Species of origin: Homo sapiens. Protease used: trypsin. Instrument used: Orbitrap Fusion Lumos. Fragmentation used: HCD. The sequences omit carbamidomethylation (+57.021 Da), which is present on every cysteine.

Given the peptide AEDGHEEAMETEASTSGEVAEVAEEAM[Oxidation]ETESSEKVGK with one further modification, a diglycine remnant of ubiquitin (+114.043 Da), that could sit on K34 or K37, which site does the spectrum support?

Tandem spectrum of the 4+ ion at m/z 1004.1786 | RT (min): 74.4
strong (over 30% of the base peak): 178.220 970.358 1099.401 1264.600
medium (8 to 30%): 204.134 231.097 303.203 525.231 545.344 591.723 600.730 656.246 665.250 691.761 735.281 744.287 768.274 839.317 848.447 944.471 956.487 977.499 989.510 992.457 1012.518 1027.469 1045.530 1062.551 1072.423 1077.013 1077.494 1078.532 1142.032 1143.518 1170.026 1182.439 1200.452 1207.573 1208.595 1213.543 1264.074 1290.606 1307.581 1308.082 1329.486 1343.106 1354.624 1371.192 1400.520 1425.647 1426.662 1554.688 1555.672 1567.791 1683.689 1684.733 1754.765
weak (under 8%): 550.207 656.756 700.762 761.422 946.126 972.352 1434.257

The modified site is K34, giving AEDGHEEAMETEASTSGEVAEVAEEAM[Oxidation]ETESSEK[GG]VGK. When tested against y2 at 204.134 and y3 at 303.203, the placement at K34 holds and the placement at K37 does not.

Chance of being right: 99%
Peak assignments:
- b10, 1099.401
- b9, 970.358
- y9, 1078.532
- b11-H2O 2+, 591.723
- b8, 839.317
- y21 2+, 1170.026
- y24 2+ isotope, 1308.082
- y22 2+, 1213.543
- b13, 1400.520
- y18 2+, 1027.469
- y12 isotope, 1426.662
- b12-H2O 2+, 656.246
- y7, 848.447
- y11, 1354.624
- y12, 1425.647
- y19 2+, 1077.013
- b12, 1329.486
- y15, 1754.765
- b12 2+, 665.250
- b11, 1200.452
- y4, 545.344
- b11 2+, 600.730
- y23 2+, 1264.074
- y8, 977.499
- b13-H2O 2+, 691.761
- y25 2+, 1343.106
- y10, 1207.573
- b7, 768.274
- y2, 204.134
- y3, 303.203
- b11-H2O, 1182.439
- y13, 1554.688
- b14 2+, 744.287
- y24 2+, 1307.581
- b14-H2O 2+, 735.281
- internal ET, 231.097
- b10 2+, 550.207
- b13 2+, 700.762
- y6, 761.422